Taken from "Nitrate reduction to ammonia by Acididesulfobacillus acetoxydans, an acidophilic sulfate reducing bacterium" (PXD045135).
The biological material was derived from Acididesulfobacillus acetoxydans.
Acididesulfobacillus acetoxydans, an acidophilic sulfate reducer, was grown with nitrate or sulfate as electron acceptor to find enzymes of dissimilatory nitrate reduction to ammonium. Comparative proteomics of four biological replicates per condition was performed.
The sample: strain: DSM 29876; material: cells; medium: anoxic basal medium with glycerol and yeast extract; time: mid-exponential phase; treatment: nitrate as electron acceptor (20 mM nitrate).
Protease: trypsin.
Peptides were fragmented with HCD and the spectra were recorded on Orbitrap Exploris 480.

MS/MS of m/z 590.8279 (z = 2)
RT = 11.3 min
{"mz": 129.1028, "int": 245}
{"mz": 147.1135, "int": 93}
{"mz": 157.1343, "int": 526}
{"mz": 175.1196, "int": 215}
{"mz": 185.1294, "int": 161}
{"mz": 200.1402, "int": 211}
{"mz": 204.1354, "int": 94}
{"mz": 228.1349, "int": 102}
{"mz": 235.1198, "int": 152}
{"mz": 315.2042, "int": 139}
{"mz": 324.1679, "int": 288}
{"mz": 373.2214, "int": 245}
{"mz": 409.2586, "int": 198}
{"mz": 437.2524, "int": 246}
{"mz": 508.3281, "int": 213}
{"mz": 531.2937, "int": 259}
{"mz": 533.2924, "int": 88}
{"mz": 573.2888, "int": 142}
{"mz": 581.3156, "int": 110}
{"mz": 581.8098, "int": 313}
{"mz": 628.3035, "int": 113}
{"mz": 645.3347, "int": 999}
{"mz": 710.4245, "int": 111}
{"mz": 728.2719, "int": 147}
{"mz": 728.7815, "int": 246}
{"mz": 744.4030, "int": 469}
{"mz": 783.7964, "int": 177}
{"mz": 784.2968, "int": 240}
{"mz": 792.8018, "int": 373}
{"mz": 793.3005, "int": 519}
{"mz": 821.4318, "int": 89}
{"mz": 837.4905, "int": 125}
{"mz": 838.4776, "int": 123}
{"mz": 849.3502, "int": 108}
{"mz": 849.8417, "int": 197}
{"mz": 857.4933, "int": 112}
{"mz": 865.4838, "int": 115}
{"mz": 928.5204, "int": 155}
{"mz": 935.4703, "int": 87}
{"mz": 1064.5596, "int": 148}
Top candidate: VH[+15.9949]ALVNGTPTR [possible, 60%]
Precursor neutral mass: 1179.641 Da
Fragment ions: 157.1343 is internal AL-CO, 175.1196 is y1, 185.1294 is internal AL, 235.1198 is b2-H2O, 324.1679 is b3, 373.2214 is y3, 409.2586 is a4, 437.2524 is b4, 531.2937 is y5, 628.3035 is y6-NH3, 645.3347 is y6, 744.4030 is y7, 857.4933 is y8, 928.5204 is y9, 1064.5596 is y10-NH3